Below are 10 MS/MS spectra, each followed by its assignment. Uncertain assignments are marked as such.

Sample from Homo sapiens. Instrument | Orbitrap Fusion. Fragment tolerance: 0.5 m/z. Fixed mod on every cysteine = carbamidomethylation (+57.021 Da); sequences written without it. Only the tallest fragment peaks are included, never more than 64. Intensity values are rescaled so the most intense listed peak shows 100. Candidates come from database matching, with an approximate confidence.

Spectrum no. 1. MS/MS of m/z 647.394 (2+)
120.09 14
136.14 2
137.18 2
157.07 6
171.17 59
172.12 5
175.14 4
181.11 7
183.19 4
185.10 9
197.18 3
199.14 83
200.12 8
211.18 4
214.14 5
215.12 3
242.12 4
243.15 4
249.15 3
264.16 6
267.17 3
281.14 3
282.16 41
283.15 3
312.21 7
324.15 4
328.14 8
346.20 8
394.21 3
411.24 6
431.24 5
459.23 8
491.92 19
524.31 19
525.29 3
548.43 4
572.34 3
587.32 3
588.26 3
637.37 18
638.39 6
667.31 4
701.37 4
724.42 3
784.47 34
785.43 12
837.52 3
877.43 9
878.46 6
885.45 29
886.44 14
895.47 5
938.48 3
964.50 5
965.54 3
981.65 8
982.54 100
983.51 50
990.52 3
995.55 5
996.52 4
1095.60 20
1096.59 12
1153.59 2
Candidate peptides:
- VVLPTFILEPR[Label:13C(6)15N(4)], probability 99%
Formula: C56[13C]6H102N10[15N]4O15
Calculated monoisotopic mass: 1292.7732 Da
Fragment matches: {"immonium F": 120.09, "a2": 171.17, "b2-18": 181.11, "y1": 185.10, "b2": 199.14, "y2-18": 264.16, "y2": 282.16, "b3": 312.21, "y3-17": 394.21, "y3": 411.24, "y8^2": 491.92, "y4": 524.31, "y4+i": 525.29, "y9^2": 548.43, "y5": 637.37, "y6": 784.47, "y6+i": 785.43, "y7": 885.45, "y7+i": 886.44, "y8-18": 964.50, "y8": 982.54, "y8+i": 983.51, "y9": 1095.60, "y9+i": 1096.59}

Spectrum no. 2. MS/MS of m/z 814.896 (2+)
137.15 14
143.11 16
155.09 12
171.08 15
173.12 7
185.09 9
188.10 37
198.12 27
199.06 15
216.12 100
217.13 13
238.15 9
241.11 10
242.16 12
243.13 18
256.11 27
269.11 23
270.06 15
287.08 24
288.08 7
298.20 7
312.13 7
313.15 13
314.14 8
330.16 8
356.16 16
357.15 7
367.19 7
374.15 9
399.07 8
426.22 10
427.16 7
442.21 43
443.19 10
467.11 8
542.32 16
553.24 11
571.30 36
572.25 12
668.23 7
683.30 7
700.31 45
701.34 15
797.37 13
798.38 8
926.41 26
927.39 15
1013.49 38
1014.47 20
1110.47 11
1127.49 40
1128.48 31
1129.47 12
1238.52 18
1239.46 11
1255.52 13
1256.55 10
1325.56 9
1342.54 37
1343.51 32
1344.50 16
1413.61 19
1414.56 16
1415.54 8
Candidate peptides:
- NTASQNSILEEGETK[Label:13C(6)15N(2)], probability 99%
Formula: C59[13C]6H109N17[15N]2O29
Calculated monoisotopic mass: 1627.7781 Da
Fragment matches: {"y1-18": 137.15, "y1": 155.09, "a2": 188.10, "b2-18": 198.12, "b2": 216.12, "y2-18": 238.15, "y2": 256.11, "b3-18": 269.11, "b3": 287.08, "b4-18": 356.16, "y3-18": 367.19, "b4": 374.15, "y4": 442.21, "y4+i": 443.19, "y5-18": 553.24, "y5": 571.30, "y5+i": 572.25, "y6-17": 683.30, "y6": 700.31, "y6+i": 701.34, "y8": 926.41, "y8+i": 927.39, "y9": 1013.49, "y9+i": 1014.47, "y10-17": 1110.47, "y10": 1127.49, "y10+i": 1128.48, "y11-17": 1238.52, "y11-17+i": 1239.46, "y11": 1255.52, "y11+i": 1256.55, "y12-17": 1325.56, "y12": 1342.54, "y12+i": 1343.51, "y13": 1413.61, "y13+i": 1414.56}

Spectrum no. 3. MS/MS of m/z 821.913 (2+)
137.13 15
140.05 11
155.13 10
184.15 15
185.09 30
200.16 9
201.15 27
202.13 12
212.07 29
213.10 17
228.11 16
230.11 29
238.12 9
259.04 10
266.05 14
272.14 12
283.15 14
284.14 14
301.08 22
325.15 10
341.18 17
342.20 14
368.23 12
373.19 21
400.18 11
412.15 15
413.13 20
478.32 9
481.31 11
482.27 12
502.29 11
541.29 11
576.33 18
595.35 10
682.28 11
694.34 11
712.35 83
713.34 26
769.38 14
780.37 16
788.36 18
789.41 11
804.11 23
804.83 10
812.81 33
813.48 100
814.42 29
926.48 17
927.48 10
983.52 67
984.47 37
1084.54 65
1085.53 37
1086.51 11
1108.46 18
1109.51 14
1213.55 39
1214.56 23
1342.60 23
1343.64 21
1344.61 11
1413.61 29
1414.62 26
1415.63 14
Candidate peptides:
- QTAEETGLTPLETSR[Label:13C(6)15N(4)], probability 99%
Formula: C61[13C]6H113N15[15N]4O28
Calculated monoisotopic mass: 1641.8085 Da
Fragment matches: {"y1": 185.09, "b2-18": 212.07, "b2": 230.11, "y2": 272.14, "b3-18": 283.15, "b3-17": 284.14, "b3": 301.08, "y3": 373.19, "b4-18": 412.15, "b4-17": 413.13, "y4": 502.29, "y6-18": 694.34, "y6": 712.35, "y6+i": 713.34, "p-18^2": 812.81, "y8": 926.48, "y8+i": 927.48, "y9": 983.52, "y9+i": 984.47, "y10": 1084.54, "y10+i": 1085.53, "y11": 1213.55, "y11+i": 1214.56, "y12": 1342.60, "y12+i": 1343.64, "y13": 1413.61, "y13+i": 1414.62}

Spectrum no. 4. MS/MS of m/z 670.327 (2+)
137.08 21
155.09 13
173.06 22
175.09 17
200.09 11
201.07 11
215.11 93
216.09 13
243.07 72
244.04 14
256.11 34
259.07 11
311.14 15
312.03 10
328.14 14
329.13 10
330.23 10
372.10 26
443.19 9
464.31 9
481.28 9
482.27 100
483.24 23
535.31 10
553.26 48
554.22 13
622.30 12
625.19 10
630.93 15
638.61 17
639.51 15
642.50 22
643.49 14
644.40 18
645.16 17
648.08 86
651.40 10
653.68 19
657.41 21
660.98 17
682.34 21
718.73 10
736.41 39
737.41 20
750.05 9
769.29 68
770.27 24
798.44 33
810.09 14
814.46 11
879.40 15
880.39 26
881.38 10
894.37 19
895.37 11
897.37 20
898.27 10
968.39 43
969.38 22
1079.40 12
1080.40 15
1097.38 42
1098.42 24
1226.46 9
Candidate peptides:
- LEEAQSEAPETK[Label:13C(6)15N(2)], probability 99%
Formula: C49[13C]6H90N12[15N]2O24
Calculated monoisotopic mass: 1338.6394 Da
Fragment matches: {"y1-18": 137.08, "y1": 155.09, "a2": 215.11, "b2": 243.07, "y2": 256.11, "b3": 372.10, "b4": 443.19, "y4": 482.27, "y4+i": 483.24, "y5": 553.26, "y6": 682.34, "y7": 769.29, "y8-18": 879.40, "y8-17": 880.39, "y8-17+i": 881.38, "y8": 897.37, "y8+i": 898.27, "y9": 968.39, "y9+i": 969.38, "y10-18": 1079.40, "y10-17": 1080.40, "y10": 1097.38, "y10+i": 1098.42, "y11": 1226.46}

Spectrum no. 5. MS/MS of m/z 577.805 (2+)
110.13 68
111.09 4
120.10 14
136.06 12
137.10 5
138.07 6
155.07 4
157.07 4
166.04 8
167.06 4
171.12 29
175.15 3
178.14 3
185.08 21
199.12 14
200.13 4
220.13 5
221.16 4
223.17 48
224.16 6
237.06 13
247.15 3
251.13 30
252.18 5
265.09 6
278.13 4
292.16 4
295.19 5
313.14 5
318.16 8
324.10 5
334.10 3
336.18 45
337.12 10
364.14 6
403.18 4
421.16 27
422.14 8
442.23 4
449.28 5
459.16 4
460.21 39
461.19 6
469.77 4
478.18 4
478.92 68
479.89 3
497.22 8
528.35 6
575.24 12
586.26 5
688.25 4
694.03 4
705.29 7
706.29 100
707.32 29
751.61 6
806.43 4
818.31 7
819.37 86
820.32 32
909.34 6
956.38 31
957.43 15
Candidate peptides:
- VVHIMDFQR[Label:13C(6)15N(4)], probability 99%
Formula: C45[13C]6H81N11[15N]4O13S
Calculated monoisotopic mass: 1153.5942 Da
Fragment matches: {"immonium H": 110.13, "immonium F": 120.10, "a2": 171.12, "y1": 185.08, "b2": 199.12, "y2-18": 295.19, "y2": 313.14, "b3-18": 318.16, "b3": 336.18, "y3-18": 442.23, "b4": 449.28, "y3": 460.21, "y3+i": 461.19, "y7^2": 478.92, "y8^2": 528.35, "y4": 575.24, "y5-18": 688.25, "y5": 706.29, "y5+i": 707.32, "y6": 819.37, "y6+i": 820.32, "y7": 956.38, "y7+i": 957.43}

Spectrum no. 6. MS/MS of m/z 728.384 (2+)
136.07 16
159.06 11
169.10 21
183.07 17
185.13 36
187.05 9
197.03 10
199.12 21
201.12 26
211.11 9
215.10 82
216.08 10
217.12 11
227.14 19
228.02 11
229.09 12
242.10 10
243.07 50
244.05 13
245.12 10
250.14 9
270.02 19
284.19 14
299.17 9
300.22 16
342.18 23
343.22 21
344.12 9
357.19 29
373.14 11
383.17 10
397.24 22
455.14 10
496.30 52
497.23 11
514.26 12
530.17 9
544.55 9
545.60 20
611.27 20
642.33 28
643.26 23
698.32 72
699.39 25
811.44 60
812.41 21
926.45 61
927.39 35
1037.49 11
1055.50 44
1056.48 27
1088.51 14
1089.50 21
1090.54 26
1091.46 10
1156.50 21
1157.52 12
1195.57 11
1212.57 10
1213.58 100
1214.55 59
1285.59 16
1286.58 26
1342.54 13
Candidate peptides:
- LEGTEDLSDVLVR[Label:13C(6)15N(4)], probability 99%
Formula: C55[13C]6H104N12[15N]4O24
Calculated monoisotopic mass: 1454.7492 Da
Fragment matches: {"y1": 185.13, "a2": 215.10, "b2": 243.07, "y2": 284.19, "b3": 300.22, "a4": 373.14, "b4-18": 383.17, "y3": 397.24, "y4": 496.30, "y4+i": 497.23, "b5": 530.17, "y5": 611.27, "y6": 698.32, "y6+i": 699.39, "y7": 811.44, "y7+i": 812.41, "y8": 926.45, "y8+i": 927.39, "y9-18": 1037.49, "y9": 1055.50, "y9+i": 1056.48, "y10": 1156.50, "y10+i": 1157.52, "y11-18": 1195.57, "y11": 1213.58, "y11+i": 1214.55, "y12": 1342.54}

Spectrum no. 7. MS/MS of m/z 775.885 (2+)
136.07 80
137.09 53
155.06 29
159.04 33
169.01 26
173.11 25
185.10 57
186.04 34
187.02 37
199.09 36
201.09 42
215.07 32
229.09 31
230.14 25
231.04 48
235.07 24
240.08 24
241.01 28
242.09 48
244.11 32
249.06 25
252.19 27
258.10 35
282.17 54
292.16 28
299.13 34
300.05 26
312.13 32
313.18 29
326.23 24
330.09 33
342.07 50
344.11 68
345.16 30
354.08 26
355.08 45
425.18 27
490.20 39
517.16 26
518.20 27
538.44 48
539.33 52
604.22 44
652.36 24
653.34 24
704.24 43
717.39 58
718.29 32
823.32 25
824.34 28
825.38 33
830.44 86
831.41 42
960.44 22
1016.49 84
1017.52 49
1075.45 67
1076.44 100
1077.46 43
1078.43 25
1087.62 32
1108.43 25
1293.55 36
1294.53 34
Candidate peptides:
- QENYWLIQYQR[Label:13C(6)15N(4)], probability 99%
Formula: C65[13C]6H101N15[15N]4O20
Calculated monoisotopic mass: 1549.7553 Da
Fragment matches: {"immonium Y": 136.07, "immonium W": 159.04, "y1": 185.10, "b2-18": 240.08, "b2-17": 241.01, "b2": 258.10, "y2": 313.18, "a3": 344.11, "b3-18": 354.08, "b3-17": 355.08, "b4-18": 517.16, "b4-17": 518.20, "y4": 604.22, "y5": 717.39, "y5+i": 718.29, "y6": 830.44, "y6+i": 831.41, "y7": 1016.49, "y7+i": 1017.52, "b8": 1075.45, "y9": 1293.55, "y9+i": 1294.53}

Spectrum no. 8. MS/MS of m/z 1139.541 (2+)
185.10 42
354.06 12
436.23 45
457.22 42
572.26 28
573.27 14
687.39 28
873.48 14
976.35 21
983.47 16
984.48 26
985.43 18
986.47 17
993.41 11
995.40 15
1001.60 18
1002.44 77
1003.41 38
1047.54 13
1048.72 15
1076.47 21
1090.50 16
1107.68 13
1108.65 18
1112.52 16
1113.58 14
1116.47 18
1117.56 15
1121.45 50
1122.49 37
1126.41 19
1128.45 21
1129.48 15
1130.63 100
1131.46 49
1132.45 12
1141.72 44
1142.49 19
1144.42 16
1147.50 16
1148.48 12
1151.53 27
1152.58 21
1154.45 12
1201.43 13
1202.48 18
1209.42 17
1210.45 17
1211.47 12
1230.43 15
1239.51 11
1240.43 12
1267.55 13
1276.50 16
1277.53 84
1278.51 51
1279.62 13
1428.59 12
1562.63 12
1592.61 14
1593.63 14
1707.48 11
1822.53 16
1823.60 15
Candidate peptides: unassigned

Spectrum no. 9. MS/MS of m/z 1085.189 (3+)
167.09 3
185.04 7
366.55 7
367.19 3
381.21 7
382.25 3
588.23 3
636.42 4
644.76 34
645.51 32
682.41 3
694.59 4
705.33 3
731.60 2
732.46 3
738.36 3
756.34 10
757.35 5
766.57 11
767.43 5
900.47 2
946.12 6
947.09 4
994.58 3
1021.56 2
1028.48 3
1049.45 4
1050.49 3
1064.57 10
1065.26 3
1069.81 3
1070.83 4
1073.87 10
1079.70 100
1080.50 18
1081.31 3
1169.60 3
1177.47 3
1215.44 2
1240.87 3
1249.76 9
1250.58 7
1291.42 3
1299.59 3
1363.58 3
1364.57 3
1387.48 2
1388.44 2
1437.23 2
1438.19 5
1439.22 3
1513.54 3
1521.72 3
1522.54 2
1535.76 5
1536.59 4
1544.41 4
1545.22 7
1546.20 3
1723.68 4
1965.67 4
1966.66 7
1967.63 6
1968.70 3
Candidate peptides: no confident match

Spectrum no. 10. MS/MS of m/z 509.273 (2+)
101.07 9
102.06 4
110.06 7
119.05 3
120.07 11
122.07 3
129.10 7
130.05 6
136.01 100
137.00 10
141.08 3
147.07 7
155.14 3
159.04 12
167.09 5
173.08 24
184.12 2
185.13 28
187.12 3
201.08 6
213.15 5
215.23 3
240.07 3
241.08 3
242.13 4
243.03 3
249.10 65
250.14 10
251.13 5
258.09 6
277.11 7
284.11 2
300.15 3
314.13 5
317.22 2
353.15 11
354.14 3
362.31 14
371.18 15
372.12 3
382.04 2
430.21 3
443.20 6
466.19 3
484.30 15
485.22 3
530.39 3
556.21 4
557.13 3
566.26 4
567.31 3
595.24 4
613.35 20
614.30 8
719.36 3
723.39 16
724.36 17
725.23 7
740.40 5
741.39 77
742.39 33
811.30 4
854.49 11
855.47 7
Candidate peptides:
- YIQELWR[Label:13C(6)15N(4)], probability 99%
Formula: C42[13C]6H70N8[15N]4O12
Calculated monoisotopic mass: 1016.5319 Da
Fragment matches: {"immonium W": 159.04, "y1-18": 167.09, "y1": 185.13, "a2": 249.10, "b2": 277.11, "y2-18": 353.15, "y5-18^2": 362.31, "y2": 371.18, "y2+i": 372.12, "y3": 484.30, "y3+i": 485.22, "y4-18": 595.24, "y4": 613.35, "y4+i": 614.30, "y5-18": 723.39, "y5-17": 724.36, "y5-17+i": 725.23, "y5": 741.39, "y5+i": 742.39, "y6": 854.49, "y6+i": 855.47}